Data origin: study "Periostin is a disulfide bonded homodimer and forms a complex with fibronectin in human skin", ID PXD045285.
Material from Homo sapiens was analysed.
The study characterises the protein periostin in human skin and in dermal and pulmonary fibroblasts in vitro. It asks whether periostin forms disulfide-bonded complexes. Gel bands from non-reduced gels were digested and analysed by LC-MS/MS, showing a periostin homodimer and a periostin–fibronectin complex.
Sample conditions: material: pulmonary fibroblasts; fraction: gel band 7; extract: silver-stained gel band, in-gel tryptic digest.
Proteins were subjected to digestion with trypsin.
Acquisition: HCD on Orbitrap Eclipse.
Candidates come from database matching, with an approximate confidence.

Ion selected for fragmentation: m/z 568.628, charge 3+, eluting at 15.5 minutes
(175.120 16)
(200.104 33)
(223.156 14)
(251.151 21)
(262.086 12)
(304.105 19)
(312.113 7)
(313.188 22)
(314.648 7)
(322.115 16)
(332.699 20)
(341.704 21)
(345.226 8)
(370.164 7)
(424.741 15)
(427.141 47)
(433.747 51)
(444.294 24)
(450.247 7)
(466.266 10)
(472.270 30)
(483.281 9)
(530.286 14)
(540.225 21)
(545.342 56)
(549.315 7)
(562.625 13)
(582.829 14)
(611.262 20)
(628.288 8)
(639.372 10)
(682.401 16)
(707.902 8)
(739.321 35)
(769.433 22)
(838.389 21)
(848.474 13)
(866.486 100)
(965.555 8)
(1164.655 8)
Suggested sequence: no confident match
Precursor neutral mass: 1702.862 Da